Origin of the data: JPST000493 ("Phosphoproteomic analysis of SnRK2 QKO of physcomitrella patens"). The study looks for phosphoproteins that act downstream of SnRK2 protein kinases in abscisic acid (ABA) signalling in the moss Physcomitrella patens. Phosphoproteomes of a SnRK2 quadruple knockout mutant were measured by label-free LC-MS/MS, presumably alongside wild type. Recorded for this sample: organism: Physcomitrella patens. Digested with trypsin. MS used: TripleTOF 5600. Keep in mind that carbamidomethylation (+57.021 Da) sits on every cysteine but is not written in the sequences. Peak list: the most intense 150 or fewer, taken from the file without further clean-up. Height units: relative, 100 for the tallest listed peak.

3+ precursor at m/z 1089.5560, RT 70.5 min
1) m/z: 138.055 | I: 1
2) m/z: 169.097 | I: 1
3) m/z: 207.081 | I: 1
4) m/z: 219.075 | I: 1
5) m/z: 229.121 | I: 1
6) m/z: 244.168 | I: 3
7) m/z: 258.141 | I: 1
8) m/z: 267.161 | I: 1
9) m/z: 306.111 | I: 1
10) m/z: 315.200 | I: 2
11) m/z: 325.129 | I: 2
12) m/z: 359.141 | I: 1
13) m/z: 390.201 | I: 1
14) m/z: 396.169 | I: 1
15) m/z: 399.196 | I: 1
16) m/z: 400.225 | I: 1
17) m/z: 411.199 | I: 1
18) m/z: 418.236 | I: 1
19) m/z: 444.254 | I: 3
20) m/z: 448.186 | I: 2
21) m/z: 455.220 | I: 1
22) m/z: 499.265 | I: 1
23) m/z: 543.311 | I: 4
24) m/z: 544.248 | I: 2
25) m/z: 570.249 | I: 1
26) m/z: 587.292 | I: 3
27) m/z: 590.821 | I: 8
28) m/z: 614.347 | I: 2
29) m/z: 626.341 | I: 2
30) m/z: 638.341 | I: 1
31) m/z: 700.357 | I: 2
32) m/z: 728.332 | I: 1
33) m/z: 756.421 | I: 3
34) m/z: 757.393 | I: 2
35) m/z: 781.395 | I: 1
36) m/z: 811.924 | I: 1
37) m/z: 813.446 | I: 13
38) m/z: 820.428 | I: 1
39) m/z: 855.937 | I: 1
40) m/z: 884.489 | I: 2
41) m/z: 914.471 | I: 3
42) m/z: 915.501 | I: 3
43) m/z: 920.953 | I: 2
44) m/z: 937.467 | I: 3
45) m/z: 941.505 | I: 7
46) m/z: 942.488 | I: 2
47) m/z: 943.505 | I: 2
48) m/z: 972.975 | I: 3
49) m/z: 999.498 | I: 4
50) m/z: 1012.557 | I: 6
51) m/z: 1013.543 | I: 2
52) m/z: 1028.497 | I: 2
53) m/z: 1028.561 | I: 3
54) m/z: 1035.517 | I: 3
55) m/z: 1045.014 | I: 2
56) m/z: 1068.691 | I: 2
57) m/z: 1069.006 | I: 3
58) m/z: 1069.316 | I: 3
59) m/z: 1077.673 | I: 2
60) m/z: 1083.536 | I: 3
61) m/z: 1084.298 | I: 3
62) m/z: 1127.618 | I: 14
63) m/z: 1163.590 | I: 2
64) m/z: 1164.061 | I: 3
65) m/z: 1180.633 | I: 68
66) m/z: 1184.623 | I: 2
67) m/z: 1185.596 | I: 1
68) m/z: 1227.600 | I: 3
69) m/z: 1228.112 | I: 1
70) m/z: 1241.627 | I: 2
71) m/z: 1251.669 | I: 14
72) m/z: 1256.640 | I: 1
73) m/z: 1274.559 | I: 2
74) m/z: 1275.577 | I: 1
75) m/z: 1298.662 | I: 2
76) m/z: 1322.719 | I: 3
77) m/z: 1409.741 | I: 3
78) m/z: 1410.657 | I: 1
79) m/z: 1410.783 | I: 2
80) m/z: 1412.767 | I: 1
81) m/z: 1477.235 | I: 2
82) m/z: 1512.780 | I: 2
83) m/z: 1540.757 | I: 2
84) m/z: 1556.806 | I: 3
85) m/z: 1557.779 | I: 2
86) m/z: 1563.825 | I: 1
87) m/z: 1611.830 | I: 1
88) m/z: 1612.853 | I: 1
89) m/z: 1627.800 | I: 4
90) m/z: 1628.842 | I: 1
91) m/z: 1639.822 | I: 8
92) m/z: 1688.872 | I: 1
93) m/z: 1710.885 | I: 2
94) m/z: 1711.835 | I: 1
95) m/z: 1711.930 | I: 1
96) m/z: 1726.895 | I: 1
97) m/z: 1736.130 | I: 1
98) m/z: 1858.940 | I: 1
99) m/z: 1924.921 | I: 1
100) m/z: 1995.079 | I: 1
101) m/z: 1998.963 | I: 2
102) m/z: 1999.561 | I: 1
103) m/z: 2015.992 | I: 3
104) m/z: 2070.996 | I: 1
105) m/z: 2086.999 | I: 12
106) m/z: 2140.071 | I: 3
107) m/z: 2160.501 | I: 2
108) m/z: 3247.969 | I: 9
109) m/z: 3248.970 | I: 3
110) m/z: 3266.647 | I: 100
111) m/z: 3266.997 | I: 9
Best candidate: RSVEDLITNVGGGGGGAVAM[Oxidation]SAAPAAGGAAAAVEAPK
Probability correct: 99%
Modifications: oxidation on M20
Error: +3.1 ppm
Intensity explained: 74%
Cleavages seen: 21 of 36
Order not shown by the fragments: R1-L6, T8-V10, G14-A17, P24-A25, G28-A29, V33-E34, P36-K37
Peak identities: 3266.647 prec; 1180.633 y14; 1251.669 y15; 1127.618 b10; 813.446 b7; 2086.999 b23; 590.821 y14 2+; 1639.822 b18; 941.505 y11; 1012.557 y12; 543.311 y5; 999.498 b22-H2O 2+; 1627.800 y19; 1035.517 b23-NH3 2+; 244.168 y2; 1322.719 y16; 2015.992 b22; 1409.741 y17; 756.421 y8; 2140.071 y27; 972.975 b21 2+; 1083.536 prec-H2O 3+; 1227.600 y30 2+; 1710.885 b19; 1540.757 b17; 614.347 y6; 700.357 b6; 1998.963 b22-NH3; 315.200 y3; 1184.623 b11; 884.489 y10; 1163.590 b26 2+; 1298.662 b13; 626.341 y15 2+; 1241.627 b12; 1512.780 a17; 920.953 b20-NH3 2+; 820.428 b18 2+; 306.111 int(AM[Oxidation]S); 855.937 b19 2+; 811.924 b18-NH3 2+; 1726.895 y20; 455.220 b4-NH3; 570.249 b5-NH3; 169.097 int(AP); 1228.112 y30 2+ isotope